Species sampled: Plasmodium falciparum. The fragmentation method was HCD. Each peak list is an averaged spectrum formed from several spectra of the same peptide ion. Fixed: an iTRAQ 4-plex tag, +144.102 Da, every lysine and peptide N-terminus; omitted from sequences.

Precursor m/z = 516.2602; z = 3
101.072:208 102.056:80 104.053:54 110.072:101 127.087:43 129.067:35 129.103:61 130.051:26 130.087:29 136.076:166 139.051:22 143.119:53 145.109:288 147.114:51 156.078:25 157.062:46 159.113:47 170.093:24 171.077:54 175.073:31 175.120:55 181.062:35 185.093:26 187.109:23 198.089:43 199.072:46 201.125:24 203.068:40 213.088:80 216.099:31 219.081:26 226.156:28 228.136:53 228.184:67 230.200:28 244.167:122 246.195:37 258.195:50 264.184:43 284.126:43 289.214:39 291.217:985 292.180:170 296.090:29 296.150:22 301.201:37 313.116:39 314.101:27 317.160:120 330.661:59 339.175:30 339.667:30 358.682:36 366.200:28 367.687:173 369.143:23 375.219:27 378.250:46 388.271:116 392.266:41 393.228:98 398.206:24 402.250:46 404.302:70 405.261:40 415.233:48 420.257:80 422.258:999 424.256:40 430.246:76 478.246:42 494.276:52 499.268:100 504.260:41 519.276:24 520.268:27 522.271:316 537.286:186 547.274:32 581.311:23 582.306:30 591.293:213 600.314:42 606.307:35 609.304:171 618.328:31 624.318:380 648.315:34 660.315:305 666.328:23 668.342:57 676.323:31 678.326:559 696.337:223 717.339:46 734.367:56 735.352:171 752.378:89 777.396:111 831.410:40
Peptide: FTESSVQSDMK, probability 0.99
Modifications: only the fixed ones
Calculated monoisotopic mass: 1545.7588 Da
Share of listed intensity explained: 65%
Bond coverage: 10 of 10
Ions assigned: y1 = 291.217, y2 = 422.258, y3 = 537.286, y4 = 624.318, y5 = 752.378, b1 = 292.180, b2 = 393.228, b3 = 522.271, b4 = 609.304, b5 = 696.337, y3-H2O = 519.276, y4-H2O = 606.307, y5-H2O = 734.367, y5-NH3 = 735.352, y5-H2O^2+ = 367.687, b2-H2O = 375.219, b3-H2O = 504.260, b4-H2O = 591.293, b5-H2O = 678.326, b6-H2O = 777.396, a1 = 264.184, a3 = 494.276, a4 = 581.311, a5 = 668.342, int(SS-H2O) = 157.062, int(SV-CO) = 159.113, int(SS) = 175.073, int(SV) = 187.109, int(QS-H2O) = 198.089, int(SD) = 203.068, int(QS) = 216.099, int(VQ) = 228.136, Q immonium = 101.072, E immonium = 102.056, M immonium = 104.053, intact tag = 145.109